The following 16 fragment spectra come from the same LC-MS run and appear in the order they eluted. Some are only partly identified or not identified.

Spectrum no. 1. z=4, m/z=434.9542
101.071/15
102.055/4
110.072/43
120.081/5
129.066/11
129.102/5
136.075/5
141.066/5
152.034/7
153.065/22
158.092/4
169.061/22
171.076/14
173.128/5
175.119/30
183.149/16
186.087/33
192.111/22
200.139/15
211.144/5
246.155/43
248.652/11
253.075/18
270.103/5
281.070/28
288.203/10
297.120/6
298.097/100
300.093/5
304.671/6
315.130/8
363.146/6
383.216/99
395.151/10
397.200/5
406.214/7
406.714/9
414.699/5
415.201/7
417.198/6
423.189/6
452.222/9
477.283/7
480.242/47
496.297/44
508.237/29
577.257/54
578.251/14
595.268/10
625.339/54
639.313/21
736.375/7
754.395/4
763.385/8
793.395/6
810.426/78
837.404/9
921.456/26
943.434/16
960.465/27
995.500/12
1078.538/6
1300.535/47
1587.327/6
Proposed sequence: C[Carbamidomethyl]HPISM[Oxidation]GQGQEIHAR (99%)
Precursor mass error: -0.3 ppm
Annotated peaks: {"298.097": "b_2", "383.216": "y_3", "810.426": "y_7", "625.339": "y_5", "577.257": "b_5-H2O", "480.242": "a_4", "496.297": "y_4", "246.155": "y_2", "110.072": "imm(H)", "186.087": "int. GQ", "175.119": "y_1", "508.237": "b_4", "921.456": "y_8-NH3", "192.111": "y_3^2", "183.149": "int. PI-CO", "101.071": "imm(Q)", "995.500": "y_9", "248.652": "y_4^2", "595.268": "b_5", "395.151": "b_3", "315.130": "int. GQE", "736.375": "y_6-NH3", "1078.538": "y_10-CH4SO", "297.120": "int. GQE-H2O", "793.395": "y_7-NH3", "397.200": "y_7-NH3^2", "270.103": "a_2", "211.144": "int. PI", "102.055": "imm(E)", "158.092": "y_1-NH3"}

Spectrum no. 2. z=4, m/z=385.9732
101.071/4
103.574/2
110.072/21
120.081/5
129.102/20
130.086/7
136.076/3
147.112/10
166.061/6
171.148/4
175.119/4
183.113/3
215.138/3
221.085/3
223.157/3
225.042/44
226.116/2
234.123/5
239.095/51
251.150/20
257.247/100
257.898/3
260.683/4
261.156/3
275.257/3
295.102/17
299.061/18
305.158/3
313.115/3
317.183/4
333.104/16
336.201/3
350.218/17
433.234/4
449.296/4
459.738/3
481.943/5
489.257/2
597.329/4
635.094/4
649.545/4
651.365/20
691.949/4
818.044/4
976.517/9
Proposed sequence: VLHVVQVDNRPHK (90%)
Precursor mass error: +0.2 ppm
Annotated peaks: {"110.072": "imm(H)", "651.365": "y_5", "129.102": "y_1-H2O", "350.218": "b_3", "147.112": "y_1", "130.086": "y_1-NH3", "433.234": "y_7^2", "101.071": "imm(Q)"}

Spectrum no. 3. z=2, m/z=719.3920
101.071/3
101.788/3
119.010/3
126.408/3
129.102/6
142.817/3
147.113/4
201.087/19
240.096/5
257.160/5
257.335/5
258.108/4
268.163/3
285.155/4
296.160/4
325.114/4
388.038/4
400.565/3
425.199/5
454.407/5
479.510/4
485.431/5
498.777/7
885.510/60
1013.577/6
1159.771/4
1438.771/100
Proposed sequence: [Gln->pyro-Glu]-QLAEQPTLRPSSK (90%)
Precursor mass error: +4.9 ppm
Annotated peaks: {"885.510": "y_8", "498.777": "y_9-NH3^2", "129.102": "y_1-H2O", "1013.577": "y_9", "425.199": "b_4", "147.113": "y_1", "296.160": "b_3", "268.163": "a_3", "101.071": "imm(Q)"}

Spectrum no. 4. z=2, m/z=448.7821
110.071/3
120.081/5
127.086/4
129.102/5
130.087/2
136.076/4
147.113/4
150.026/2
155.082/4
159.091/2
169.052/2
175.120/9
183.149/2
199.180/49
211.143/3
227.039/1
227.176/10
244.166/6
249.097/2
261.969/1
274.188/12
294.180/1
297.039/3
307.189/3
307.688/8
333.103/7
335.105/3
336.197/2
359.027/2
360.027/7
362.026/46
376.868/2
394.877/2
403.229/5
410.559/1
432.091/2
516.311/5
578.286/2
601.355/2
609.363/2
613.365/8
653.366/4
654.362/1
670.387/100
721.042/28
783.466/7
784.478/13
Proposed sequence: IIGPIEVR (99%)
Precursor mass error: +0.6 ppm
Annotated peaks: {"670.387": "y_6", "199.180": "a_2", "274.188": "y_2", "227.176": "b_2", "175.120": "y_1", "613.365": "y_5", "783.466": "y_7", "516.311": "y_4", "403.229": "y_3", "155.082": "int. GP", "127.086": "int. GP-CO", "653.366": "y_6-NH3", "307.189": "y_5^2", "211.143": "int. PI", "183.149": "int. PI-CO"}

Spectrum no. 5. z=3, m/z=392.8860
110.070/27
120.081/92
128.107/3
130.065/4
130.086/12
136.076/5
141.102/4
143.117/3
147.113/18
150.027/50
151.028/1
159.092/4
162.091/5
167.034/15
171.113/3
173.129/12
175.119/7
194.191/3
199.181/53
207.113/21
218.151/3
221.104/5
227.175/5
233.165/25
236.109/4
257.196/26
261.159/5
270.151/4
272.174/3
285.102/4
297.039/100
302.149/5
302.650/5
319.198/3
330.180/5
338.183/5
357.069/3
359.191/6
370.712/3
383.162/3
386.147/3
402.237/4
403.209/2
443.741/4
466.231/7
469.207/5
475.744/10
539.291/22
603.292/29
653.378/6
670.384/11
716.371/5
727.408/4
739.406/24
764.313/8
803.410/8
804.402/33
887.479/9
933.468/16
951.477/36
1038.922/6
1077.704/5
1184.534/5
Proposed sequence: LLFSIHM[Oxidation]TAK (99%)
Precursor mass error: -0.9 ppm
Annotated peaks: {"120.081": "imm(F)", "199.181": "a_2", "603.292": "y_5", "110.070": "imm(H)", "739.406": "y_7-CH4SO", "539.291": "y_5-CH4SO", "147.113": "y_1", "130.086": "y_1-NH3", "475.744": "y_8^2", "803.410": "y_7", "466.231": "y_4", "716.371": "y_6", "227.175": "b_2", "338.183": "int. SIH", "302.149": "y_5^2", "270.151": "y_5-CH4SO^2", "443.741": "y_8-CH4SO^2", "402.237": "y_4-CH4SO", "386.147": "int. HM[Oxidation]T", "218.151": "y_2", "319.198": "y_3"}

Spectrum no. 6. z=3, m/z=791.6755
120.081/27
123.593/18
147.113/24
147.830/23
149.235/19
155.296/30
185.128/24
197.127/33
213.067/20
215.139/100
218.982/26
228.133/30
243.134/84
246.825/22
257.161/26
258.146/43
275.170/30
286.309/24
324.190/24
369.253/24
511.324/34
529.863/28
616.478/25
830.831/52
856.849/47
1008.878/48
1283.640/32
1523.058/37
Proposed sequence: ELVQQDFFEM[Oxidation]HTNNM[Oxidation]SDQK (60%) or other (40%)
Annotated peaks: {"215.139": "a_2", "243.134": "b_2", "830.831": "y_13^2", "258.146": "y_2-NH3", "228.133": "int. VQ", "275.170": "y_2", "120.081": "imm(F)", "257.161": "y_2-H2O", "147.113": "y_1", "324.190": "b_3-H2O"}

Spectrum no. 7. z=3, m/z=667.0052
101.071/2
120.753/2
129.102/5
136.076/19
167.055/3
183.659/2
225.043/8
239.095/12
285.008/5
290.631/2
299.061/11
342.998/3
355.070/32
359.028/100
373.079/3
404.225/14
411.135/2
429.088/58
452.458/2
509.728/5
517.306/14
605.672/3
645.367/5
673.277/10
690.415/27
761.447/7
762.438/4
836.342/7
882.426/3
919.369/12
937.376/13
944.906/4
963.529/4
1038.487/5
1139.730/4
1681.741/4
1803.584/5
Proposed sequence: REEEEYTVTTAPVFVTK (90%)
Precursor mass error: -0.4 ppm
Annotated peaks: {"690.415": "y_6", "136.076": "imm(Y)", "937.376": "b_7", "919.369": "b_7-H2O", "673.277": "b_5", "761.447": "y_7", "836.342": "b_6", "509.728": "b_8-H2O^2", "129.102": "y_1-H2O"}

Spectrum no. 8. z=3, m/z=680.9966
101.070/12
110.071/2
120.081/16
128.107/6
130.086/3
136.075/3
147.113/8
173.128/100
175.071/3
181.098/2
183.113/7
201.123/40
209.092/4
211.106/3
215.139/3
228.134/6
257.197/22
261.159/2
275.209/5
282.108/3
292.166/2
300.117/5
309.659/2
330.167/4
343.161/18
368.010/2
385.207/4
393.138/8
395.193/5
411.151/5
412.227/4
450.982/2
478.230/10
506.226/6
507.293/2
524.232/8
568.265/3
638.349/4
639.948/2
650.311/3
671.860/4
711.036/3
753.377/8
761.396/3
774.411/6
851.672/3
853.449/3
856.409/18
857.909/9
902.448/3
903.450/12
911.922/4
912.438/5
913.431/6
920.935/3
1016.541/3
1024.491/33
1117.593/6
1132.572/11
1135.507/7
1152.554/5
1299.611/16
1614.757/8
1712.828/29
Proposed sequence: TVEPDSIFQGDVDEAYKK (99%)
Precursor mass error: -0.4 ppm
Annotated peaks: {"173.128": "a_2", "201.123": "b_2", "1024.491": "y_9", "257.197": "y_2-H2O", "856.409": "y_15^2", "120.081": "imm(F)", "1299.611": "y_11", "101.070": "imm(Q)", "524.232": "b_5-H2O", "753.377": "y_6", "1614.757": "y_14", "147.113": "y_1", "183.113": "b_2-H2O", "1152.554": "y_10", "275.209": "y_2", "300.117": "int. PDS", "330.167": "b_3", "911.922": "y_16-H2O^2", "638.349": "y_5", "130.086": "y_1-NH3", "136.075": "imm(Y)", "650.311": "y_11^2", "920.935": "y_16^2", "282.108": "int. PDS-H2O", "568.265": "y_10-NH3^2", "292.166": "int. YK", "261.159": "int. IF"}

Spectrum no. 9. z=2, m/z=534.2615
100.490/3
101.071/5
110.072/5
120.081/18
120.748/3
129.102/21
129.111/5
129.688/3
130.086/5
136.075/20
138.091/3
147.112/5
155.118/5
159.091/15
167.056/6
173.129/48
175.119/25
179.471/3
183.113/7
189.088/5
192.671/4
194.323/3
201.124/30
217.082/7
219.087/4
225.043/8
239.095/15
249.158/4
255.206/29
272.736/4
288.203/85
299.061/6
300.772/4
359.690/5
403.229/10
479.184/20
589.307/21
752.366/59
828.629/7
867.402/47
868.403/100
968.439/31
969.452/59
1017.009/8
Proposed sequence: VTDYWDLR (99%)
Precursor mass error: +0.1 ppm
Annotated peaks: {"288.203": "y_2", "752.366": "y_5", "173.129": "a_2", "867.402": "y_6", "968.439": "y_7", "201.124": "b_2", "175.119": "y_1", "589.307": "y_4", "136.075": "imm(Y)", "159.091": "imm(W)", "403.229": "y_3", "183.113": "b_2-H2O", "217.082": "int. TD", "189.088": "int. TD-CO"}

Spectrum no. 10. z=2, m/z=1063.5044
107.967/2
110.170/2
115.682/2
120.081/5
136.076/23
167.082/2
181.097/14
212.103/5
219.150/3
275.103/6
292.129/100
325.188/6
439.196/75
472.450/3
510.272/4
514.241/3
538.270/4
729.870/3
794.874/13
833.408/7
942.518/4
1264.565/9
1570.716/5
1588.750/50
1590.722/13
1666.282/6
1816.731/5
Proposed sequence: YQFVPNINTTDLNENSEK (90%)
Precursor mass error: -1.0 ppm
Annotated peaks: {"292.129": "b_2", "439.196": "b_3", "1588.750": "y_14", "136.076": "imm(Y)", "794.874": "y_14^2", "1264.565": "y_11", "833.408": "y_7", "325.188": "int. PNI", "275.103": "b_2-NH3", "120.081": "imm(F)", "212.103": "int. PN", "1570.716": "y_14-H2O", "510.272": "a_4", "538.270": "b_4"}

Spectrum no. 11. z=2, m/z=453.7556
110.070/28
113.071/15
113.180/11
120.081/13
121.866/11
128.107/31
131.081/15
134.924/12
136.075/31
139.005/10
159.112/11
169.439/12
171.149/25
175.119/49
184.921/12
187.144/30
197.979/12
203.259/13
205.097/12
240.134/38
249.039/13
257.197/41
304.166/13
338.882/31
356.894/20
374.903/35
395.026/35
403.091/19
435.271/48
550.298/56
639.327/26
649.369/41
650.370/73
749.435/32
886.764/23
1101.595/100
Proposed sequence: GTVVDLFR (98%)
Precursor mass error: -0.5 ppm
Annotated peaks: {"550.298": "y_4", "175.119": "y_1", "435.271": "y_3", "649.369": "y_5", "240.134": "b_3-H2O", "131.081": "a_2", "120.081": "imm(F)"}

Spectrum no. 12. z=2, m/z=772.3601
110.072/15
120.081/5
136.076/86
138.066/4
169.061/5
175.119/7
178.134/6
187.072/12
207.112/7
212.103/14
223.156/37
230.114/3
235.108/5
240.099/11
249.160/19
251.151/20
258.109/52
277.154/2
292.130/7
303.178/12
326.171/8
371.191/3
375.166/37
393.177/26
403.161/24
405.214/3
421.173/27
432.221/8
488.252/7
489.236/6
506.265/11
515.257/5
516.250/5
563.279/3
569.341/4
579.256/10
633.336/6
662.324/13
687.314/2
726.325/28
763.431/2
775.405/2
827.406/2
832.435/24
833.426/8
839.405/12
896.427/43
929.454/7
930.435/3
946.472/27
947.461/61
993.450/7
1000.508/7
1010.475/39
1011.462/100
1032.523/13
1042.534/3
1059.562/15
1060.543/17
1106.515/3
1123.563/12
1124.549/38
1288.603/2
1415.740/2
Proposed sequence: EGAYINGLFM[Oxidation]EGAR (90%)
Precursor mass error: -5.2 ppm
Annotated peaks: {"136.076": "imm(Y)", "947.461": "b_9-H2O", "258.109": "b_3", "896.427": "y_8", "1010.475": "y_9", "726.325": "y_6", "946.472": "y_9-CH4SO", "421.173": "b_4", "393.177": "a_4", "403.161": "b_4-H2O", "832.435": "y_8-CH4SO", "249.160": "int. YI-CO", "1059.562": "y_10-CH4SO", "662.324": "y_6-CH4SO", "839.405": "y_7", "303.178": "y_3", "1123.563": "y_10", "187.072": "b_2", "240.099": "b_3-H2O", "579.256": "y_5", "432.221": "y_4", "292.130": "int. GAY", "175.119": "y_1", "993.450": "y_9-NH3", "207.112": "int. AY-CO", "235.108": "int. AY", "169.061": "b_2-H2O", "516.250": "b_5-H2O", "515.257": "y_5-CH4SO", "120.081": "imm(F)", "230.114": "a_3", "405.214": "int. GAYI", "277.154": "int. YI", "687.314": "b_7-H2O"}

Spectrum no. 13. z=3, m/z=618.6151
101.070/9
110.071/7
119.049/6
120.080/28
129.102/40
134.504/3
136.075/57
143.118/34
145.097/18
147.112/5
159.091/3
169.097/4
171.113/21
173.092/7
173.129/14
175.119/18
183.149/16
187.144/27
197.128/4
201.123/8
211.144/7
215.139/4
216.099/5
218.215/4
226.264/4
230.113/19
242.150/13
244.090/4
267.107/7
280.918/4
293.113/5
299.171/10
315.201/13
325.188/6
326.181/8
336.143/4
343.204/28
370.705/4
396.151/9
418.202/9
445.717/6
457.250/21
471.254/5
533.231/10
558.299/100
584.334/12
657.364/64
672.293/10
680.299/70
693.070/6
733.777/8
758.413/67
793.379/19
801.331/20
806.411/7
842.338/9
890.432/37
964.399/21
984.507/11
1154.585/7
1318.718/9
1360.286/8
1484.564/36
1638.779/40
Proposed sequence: EHELYEYPLFDNER (99%)
Precursor mass error: -1.8 ppm
Annotated peaks: {"680.299": "y_5", "136.075": "imm(Y)", "890.432": "y_7", "120.080": "imm(F)", "964.399": "b_7", "801.331": "b_6", "793.379": "y_6", "175.119": "y_1", "533.231": "y_4", "672.293": "b_5", "396.151": "b_3", "418.202": "y_3", "267.107": "b_2", "110.071": "imm(H)", "445.717": "y_7^2"}

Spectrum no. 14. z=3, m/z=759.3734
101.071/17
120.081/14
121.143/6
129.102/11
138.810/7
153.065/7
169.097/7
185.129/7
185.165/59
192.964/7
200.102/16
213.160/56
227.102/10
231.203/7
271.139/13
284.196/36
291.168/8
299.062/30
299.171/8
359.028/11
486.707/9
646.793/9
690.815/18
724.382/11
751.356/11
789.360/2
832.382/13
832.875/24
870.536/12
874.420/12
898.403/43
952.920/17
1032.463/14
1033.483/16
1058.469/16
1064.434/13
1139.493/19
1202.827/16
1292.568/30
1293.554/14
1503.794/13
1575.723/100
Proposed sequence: VLAAQMSPVSPHFLC[Carbamidomethyl]MSESGK (90%)
Precursor mass error: +8.1 ppm
Annotated peaks: {"1575.723": "y_14", "185.165": "a_2", "213.160": "b_2", "284.196": "b_3", "1292.568": "y_11", "952.920": "y_17-NH3^2", "101.071": "imm(Q)", "200.102": "int. AQ", "1058.469": "y_9", "120.081": "imm(F)", "1032.463": "y_19^2", "271.139": "int. AAQ", "129.102": "y_1-H2O", "646.793": "y_11^2", "291.168": "y_3", "185.129": "int. LA"}

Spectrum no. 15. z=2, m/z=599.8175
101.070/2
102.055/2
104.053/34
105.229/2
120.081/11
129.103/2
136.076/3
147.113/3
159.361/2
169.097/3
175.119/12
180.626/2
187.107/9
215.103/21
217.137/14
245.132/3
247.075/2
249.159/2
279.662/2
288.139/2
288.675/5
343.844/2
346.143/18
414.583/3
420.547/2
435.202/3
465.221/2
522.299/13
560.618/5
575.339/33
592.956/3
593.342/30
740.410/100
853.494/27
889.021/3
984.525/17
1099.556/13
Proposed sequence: VDMIFASFIR (99%)
Precursor mass error: -1.0 ppm
Annotated peaks: {"740.410": "y_6", "104.053": "imm(M)", "593.342": "y_5", "853.494": "y_7", "215.103": "b_2", "346.143": "b_3", "217.137": "int. MI-CO", "522.299": "y_4", "1099.556": "y_9", "175.119": "y_1", "120.081": "imm(F)", "187.107": "a_2", "245.132": "int. MI", "247.075": "int. DM"}

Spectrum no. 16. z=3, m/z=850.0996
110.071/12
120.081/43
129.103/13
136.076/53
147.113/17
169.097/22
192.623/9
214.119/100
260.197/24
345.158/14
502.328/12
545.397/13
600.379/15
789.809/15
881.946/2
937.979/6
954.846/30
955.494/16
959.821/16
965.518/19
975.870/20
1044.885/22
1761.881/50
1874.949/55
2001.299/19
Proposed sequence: VNMSEILWLM[Oxidation]DHTLYSPLEIK (90%)
Precursor mass error: +0.6 ppm
Annotated peaks: {"214.119": "b_2", "1874.949": "y_15", "136.076": "imm(Y)", "1761.881": "y_14", "260.197": "y_2", "147.113": "y_1", "345.158": "b_3", "129.103": "y_1-H2O", "502.328": "y_4", "110.071": "imm(H)", "937.979": "y_15^2"}

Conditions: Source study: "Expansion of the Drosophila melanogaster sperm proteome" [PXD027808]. In terms of species, the sample is from Drosophila melanogaster. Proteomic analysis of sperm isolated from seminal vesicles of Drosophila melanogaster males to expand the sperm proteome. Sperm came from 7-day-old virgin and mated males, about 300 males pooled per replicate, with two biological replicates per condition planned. Conditions of this sample: strain: w1118; material: sperm from seminal vesicles; time: 7 days old; medium: cornmeal medium. Cleavage enzyme: trypsin. Source instrument: Q Exactive.